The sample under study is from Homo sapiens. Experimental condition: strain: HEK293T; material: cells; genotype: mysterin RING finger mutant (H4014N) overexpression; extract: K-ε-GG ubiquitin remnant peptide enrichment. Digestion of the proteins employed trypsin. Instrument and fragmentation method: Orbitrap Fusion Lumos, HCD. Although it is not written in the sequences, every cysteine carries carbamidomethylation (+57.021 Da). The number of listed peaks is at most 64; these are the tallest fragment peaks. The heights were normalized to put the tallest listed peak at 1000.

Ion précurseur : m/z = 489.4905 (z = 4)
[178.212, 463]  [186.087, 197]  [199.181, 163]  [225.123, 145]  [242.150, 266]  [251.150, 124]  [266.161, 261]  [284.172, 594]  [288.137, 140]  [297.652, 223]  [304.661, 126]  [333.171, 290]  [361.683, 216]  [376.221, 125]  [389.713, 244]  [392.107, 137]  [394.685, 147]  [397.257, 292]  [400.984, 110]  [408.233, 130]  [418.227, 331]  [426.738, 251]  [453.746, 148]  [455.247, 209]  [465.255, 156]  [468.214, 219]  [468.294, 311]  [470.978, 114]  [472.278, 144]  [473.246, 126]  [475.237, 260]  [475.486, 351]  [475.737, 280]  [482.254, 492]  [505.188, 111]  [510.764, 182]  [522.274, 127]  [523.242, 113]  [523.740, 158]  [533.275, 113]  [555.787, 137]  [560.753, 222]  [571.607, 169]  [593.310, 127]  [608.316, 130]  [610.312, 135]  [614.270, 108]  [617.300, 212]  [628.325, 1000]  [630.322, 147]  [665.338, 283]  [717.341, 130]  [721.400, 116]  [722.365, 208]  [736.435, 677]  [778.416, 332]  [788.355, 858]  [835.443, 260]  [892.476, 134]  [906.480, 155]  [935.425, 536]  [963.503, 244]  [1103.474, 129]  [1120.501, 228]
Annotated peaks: 284.172 is y2, 397.257 is y3, 468.294 is y4, 628.325 is y5, 788.355 is y6, 394.685 is y6(2+), 935.425 is y7, 468.214 is y7(2+), 1120.501 is y9, 560.753 is y9(2+), 617.300 is y10(2+), 717.341 is y12(2+), 571.607 is y15(3+), 522.274 is b4, 722.365 is b6, 361.683 is b6(2+), 835.443 is b7, 418.227 is b7(2+), 892.476 is b8, 510.764 is b9(2+), 266.161 is y2-H2O, 523.740 is y8-NH3(2+), 1103.474 is y9-NH3, 186.087 is internal GQ, 242.150 is internal ALG, 251.150 is internal LH, 392.107 is internal CCA, 505.188 is internal CCAL
Proposed peptide: K[GG]AAHEALGQFCCALHK
Confidence in the match: 0.99
Molecular formula: C83H131N27O24S2 | Theoretical neutral mass: 1953.9302 Da | Error: +1.4 ppm | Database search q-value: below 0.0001 | Source protein: Importin-4 (IPO4, Q8TEX9) | Location: 715-730 | Precursor neutral mass: 1953.933 Da | Residues the ladder does not order: A2-H4, E5-A6, H15-K16